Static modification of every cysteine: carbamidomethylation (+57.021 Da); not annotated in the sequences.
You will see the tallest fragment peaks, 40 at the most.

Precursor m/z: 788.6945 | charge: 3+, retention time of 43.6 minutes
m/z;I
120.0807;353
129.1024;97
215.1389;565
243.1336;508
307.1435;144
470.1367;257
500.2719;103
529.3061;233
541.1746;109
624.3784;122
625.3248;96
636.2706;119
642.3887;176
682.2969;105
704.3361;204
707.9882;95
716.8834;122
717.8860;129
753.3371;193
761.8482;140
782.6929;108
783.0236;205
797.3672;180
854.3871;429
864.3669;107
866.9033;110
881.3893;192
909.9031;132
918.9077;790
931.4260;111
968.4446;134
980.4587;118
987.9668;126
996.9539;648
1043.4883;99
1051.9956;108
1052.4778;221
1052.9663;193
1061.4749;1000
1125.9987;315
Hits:
  NM[Oxidation]QLEWDQLKEQENVCQR (confidence 0.60)
  anything else (confidence 0.40)
Assignments: parent-H2O(3+) (782.6929); parent-NH3(3+) (783.0236); y13(2+) (866.9033); y14(2+) (931.4260); y15(2+) (987.9668); y16-NH3(2+) (1043.4883); y16(2+) (1051.9956)

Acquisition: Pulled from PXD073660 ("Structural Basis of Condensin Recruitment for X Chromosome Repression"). Sample origin: Caenorhabditis elegans. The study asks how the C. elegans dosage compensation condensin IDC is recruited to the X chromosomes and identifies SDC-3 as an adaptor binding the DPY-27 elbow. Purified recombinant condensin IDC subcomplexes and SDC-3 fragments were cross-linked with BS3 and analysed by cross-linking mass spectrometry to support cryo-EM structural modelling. Cleavage enzyme: trypsin. Measurements were performed with Orbitrap Ascend as the instrument.